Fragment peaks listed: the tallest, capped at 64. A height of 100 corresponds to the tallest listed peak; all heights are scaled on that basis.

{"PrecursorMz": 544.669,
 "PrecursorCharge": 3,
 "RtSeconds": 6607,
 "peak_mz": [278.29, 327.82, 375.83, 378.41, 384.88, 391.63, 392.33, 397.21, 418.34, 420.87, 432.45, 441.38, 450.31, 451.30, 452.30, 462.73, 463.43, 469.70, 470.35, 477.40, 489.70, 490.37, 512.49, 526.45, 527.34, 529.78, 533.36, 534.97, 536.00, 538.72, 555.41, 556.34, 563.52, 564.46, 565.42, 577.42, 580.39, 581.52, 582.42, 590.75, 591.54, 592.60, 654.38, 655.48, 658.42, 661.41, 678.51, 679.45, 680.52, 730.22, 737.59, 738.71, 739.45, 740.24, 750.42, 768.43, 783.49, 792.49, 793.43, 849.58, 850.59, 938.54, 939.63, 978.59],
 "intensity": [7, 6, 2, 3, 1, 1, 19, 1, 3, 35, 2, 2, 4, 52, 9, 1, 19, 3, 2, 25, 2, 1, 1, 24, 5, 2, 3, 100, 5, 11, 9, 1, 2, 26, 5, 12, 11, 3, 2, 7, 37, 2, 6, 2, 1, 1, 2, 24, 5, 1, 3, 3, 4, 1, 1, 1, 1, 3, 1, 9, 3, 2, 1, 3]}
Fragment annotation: b1 418.34 | y4++ 420.87 | y1 451.30 | y1 isotope 452.30 | precursor-H2O+++ 538.72 | y2 564.46 | b8++ 591.54 | b5 792.49 | b5 isotope 793.43
Match: [TMTpro]-IFLGGFELK[TMTpro], probability 99%
Modifications: a TMTpro tag on the N-terminus and a TMTpro tag on K9 | Intensity explained: 33% | Cleavages seen: 4 of 8 | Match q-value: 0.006 | Protein match: Mucin-5AC (MUC5AC, P98088) | Location: 966-974 | Protein's organism: Homo sapiens | Neutral mass: 1630.985 Da | Stretches of unproven order: F2-G5, F6-E7

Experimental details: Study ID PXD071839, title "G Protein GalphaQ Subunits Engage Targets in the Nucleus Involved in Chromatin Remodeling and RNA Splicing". Sample source (organism): Homo sapiens. Sample details: strain: HEK293A; material: cells; extract: streptavidin pulldown of biotinylated proteins; multiplexed conditions: Galphaq(Q209L)-TurboID, Galphaq(wild type)-TurboID, TurboID-CaaX control. The protease here was trypsin. Precursors were fragmented using CID; instrument: Orbitrap Fusion. The fragment scans are low resolution (about ±0.5 m/z).